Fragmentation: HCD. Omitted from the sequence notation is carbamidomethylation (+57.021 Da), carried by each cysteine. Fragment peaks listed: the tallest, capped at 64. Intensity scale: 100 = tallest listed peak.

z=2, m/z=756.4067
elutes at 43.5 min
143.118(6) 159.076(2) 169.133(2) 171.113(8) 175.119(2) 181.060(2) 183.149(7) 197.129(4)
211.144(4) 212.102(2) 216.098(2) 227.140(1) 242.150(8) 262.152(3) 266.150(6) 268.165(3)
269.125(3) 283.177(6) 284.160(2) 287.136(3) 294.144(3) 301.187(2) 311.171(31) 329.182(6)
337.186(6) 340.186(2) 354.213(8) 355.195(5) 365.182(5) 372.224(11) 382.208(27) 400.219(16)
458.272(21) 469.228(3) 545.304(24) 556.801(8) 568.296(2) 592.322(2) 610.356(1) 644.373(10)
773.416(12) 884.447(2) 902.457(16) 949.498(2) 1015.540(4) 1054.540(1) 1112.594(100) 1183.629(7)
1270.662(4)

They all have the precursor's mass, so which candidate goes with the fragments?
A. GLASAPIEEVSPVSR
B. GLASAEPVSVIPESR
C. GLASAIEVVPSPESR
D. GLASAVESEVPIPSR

The peptide is GLASAPIEEVSPVSR (A). Matched b and y fragment ions: 19 for A, 11 for B, 11 for C and 11 for D.

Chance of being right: 99%
Fragment assignments:
ion	m/z
y10	1112.594
b4-18	311.171
b5-18	382.208
y5	545.304
y4	458.272
y8	902.457
b5	400.219
y7	773.416
a5	372.224
y6	644.373
y10^2	556.801
b3	242.150
b2	171.113
y11	1183.629
int. PI-28	183.149
a2	143.118
int. VSP-18	266.150
b4	329.182
y12	1270.662
y9	1015.540
int. PV	197.129
int. PI	211.144
y2	262.152
int. PIEE	469.228
y11^2	592.322
int. PIE	340.186
int. AS	159.076
int. PV-28	169.133
int. PIEEV	568.296
int. VSP	284.160
a4	301.187
b10-18	949.498
y8-18	884.447
y1	175.119
b7	610.356
b11	1054.540